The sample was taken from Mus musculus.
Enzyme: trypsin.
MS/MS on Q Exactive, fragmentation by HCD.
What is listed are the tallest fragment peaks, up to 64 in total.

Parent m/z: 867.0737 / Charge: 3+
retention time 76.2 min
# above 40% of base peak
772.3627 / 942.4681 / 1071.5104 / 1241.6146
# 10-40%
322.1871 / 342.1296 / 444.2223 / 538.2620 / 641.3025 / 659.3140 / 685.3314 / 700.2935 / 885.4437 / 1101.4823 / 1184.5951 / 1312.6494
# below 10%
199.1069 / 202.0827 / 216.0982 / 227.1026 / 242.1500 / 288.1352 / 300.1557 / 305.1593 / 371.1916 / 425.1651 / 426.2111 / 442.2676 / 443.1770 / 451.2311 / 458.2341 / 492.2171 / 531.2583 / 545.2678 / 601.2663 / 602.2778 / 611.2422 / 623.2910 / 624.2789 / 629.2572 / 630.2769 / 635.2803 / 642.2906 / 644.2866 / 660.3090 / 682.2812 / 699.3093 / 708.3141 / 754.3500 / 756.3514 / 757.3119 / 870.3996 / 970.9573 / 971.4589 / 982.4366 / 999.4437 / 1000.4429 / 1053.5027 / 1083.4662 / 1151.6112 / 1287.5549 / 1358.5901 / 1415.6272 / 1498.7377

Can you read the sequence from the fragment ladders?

In neutral form, the 3+ precursor at m/z 867.0737 has a mass of 2598.199 Da.

Here is the y series, read from the C-terminus and starting from water plus a proton (19.018):
y2 322.1871: +303.1693 = maybe F + R; order not shown
y3 451.2311: +129.0440 = E
y4 538.2620: +87.0309 = S
y5 685.3314: +147.0694 = F
y6 772.3627: +87.0313 = S
y7 885.4437: +113.0810 = L/I
y8 942.4681: +57.0244 = G
y9 1071.5104: +129.0423 = E
y10 1184.5951: +113.0847 = L/I
y11 1241.6146: +57.0195 = G
y12 1312.6494: +71.0348 = A
y13 1498.7377: +186.0883 = W
Step from the last y ion to MH+: 1100.47 = an unassigned stretch

In the b series, reading runs from the N-terminus and begins at a proton (1.007):
b2 202.0827: +201.0754 = maybe N + S; order not shown
b(n) 444.2223: +242.1396 = maybe E + L/I, or K + N; order not shown
b(n) 531.2583: +87.0360 = S
b(n) 659.3140: +128.0557 = Q
b(n) 1000.4429: +341.1289 = an unassigned stretch
b(n) 1101.4823: +101.0394 = T
b(n) 1287.5549: +186.0726 = W
b(n) 1358.5901: +71.0352 = A
b(n) 1415.6272: +57.0371 = G

Partial sequence: <201.0754><242.1396>SQ<341.1289>TWAGLEGLSFSE<303.1693>. Mass does not tell L from I, so L stands for either.

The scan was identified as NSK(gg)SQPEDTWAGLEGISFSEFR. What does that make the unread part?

- NS: calculated 201.075, observed 201.0754
- K(gg): calculated 242.138, observed 242.1396
- PED: calculated 341.122, observed 341.1289
- FR: calculated 303.170, observed 303.1693
Calculated mass 2598.199 Da; observed 2598.199 Da.

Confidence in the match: 99%
Ions assigned:
322.1871 → y2
451.2311 → y3
538.2620 → y4
685.3314 → y5
772.3627 → y6
885.4437 → y7
942.4681 → y8
1071.5104 → y9
1184.5951 → y10
1241.6146 → y11
1312.6494 → y12
1498.7377 → y13
970.9573 → y17(2+)
202.0827 → b2
444.2223 → b3
531.2583 → b4
659.3140 → b5
1000.4429 → b8
1101.4823 → b9
1287.5549 → b10
644.2866 → b10(2+)
1358.5901 → b11
1415.6272 → b12
708.3141 → b12(2+)
305.1593 → y2-17
754.3500 → y6-18
1053.5027 → y9-18
426.2111 → b3-18
641.3025 → b5-18
642.2906 → b5-17
982.4366 → b8-18
1083.4662 → b9-18
635.2803 → b10-18(2+)
699.3093 → b12-18(2+)
199.1069 → int PE-28
216.0982 → int SQ
227.1026 → int PE
242.1500 → int AGL
288.1352 → int TW
300.1557 → int GLE
342.1296 → int PED
371.1916 → int AGLE
443.1770 → int PEDT
458.2341 → int K(gg)SQ
545.2678 → int SK(gg)SQ
629.2572 → int PEDTW
700.2935 → int PEDTWA
971.4589 → y17(2+) iso1